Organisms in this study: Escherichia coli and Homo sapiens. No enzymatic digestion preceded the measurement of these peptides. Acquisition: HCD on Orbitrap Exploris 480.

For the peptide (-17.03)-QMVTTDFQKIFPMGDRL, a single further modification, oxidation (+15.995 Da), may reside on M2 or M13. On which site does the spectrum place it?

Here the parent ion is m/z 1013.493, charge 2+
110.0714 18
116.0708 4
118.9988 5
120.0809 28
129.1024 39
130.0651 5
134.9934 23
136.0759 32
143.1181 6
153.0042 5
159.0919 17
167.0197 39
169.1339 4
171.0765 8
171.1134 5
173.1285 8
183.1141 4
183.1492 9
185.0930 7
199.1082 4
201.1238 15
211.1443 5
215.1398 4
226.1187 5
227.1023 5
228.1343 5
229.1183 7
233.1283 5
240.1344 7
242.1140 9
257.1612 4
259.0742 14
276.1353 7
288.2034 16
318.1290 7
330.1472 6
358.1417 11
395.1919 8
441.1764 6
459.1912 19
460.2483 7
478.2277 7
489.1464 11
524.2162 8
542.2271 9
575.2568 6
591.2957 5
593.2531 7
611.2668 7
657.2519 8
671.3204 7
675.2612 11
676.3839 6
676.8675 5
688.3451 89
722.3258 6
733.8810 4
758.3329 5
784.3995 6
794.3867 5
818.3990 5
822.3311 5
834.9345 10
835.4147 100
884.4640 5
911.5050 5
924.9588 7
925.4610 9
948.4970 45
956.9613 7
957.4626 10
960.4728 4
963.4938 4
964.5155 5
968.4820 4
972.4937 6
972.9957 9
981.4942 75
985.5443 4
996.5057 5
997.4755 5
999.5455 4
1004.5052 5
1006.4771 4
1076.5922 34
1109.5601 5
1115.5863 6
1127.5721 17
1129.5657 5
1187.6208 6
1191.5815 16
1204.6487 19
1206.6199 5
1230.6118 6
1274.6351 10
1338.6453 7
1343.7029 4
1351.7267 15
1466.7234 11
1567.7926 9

Localized to M2: (-17.03)-QM(+15.99)VTTDFQKIFPMGDRL. Modification at M2 explains y6 at 688.3451, y7 at 835.4147 and y8 at 948.4970; modification at M13 does not.

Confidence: confident
Labelled peaks: 120.0809 (immonium F), 173.1285 (int VT-CO), 183.1141 (int VT-H2O), 201.1238 (int VT), 257.1612 (int QK), 259.0742 (b2), 276.1353 (int FQ), 288.2034 (y2), 318.1290 (int TTD), 330.1472 (a3), 358.1417 (b3), 395.1919 (b4-CH4SO), 441.1764 (b4-H2O), 459.1912 (b4), 460.2483 (y4), 542.2271 (b5-H2O), 591.2957 (y5), 611.2668 (b6-CH4SO), 657.2519 (b6-H2O), 671.3204 (y6-NH3), 675.2612 (b6), 688.3451 (y6), 733.8810 (y12^2+), 758.3329 (b7-CH4SO), 784.3995 (y13^2+), 818.3990 (y7-NH3), 822.3311 (b7), 834.9345 (y14^2+), 835.4147 (y7), 884.4640 (y15^2+), 948.4970 (y8), 981.4942 (precursor-CH4SO^2+), 1004.5052 (precursor-H2O^2+), 1076.5922 (y9), 1127.5721 (b10-CH4SO), 1187.6208 (y10-NH3), 1191.5815 (b10), 1204.6487 (y10), 1274.6351 (b11-CH4SO), 1338.6453 (b11), 1351.7267 (y11), 1466.7234 (y12), 1567.7926 (y13)